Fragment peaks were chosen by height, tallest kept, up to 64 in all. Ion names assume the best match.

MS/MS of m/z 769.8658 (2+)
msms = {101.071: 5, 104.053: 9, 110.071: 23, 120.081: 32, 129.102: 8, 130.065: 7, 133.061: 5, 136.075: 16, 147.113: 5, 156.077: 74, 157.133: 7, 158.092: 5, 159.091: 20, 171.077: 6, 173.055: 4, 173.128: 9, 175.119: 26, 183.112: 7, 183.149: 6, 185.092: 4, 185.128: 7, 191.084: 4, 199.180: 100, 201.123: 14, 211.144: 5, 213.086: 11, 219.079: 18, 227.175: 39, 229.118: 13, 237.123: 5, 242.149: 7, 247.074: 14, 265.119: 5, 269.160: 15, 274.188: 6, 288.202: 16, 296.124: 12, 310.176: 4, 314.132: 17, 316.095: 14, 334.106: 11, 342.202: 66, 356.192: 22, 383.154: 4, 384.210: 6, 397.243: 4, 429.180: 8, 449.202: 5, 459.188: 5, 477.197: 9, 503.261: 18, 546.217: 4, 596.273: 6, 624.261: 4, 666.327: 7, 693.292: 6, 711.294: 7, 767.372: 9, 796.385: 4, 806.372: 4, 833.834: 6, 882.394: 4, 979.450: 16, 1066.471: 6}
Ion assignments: immonium M (104.05) | immonium H (110.07) | immonium F (120.08) | immonium Y (136.08) | y1 (156.08) | internal SL-CO (173.13) | internal SL-H2O (183.11) | internal SP (185.09) | internal MS-CO (191.08) | a2 (199.18) | internal SL (201.12) | internal PD (213.09) | internal MS (219.08) | b2 (227.18) | internal LD (229.12) | internal TY-CO (237.12) | internal DM (247.07) | internal TY (265.12) | y2 (269.16) | internal PDT-H2O (296.12) | internal PDT (314.13) | internal DMS-H2O (316.10) | internal DMS (334.11) | b3 (342.20) | y3 (356.19) | internal PDTY (477.20) | y4 (503.26) | internal PDTYF (624.26) | y5 (666.33) | internal PDTYFS (711.29) | y6 (767.37) | y7 (882.39) | y8 (979.45) | y9 (1066.47)
Call: LLDMSPDTYFSLH, probability 0.99
PTMs: none
Molecular formula: C70H103N15O22S
Theoretical neutral mass: 1537.7123 Da
Precursor error: +3.1 ppm
Bonds covered: 11 of 12
Neutral mass: 1537.717 Da
Specificity: one end was not made by the enzyme
Stretches of unproven order: none

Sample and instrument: Proteolysis was carried out with trypsin. Measurements were performed with Q Exactive as the instrument.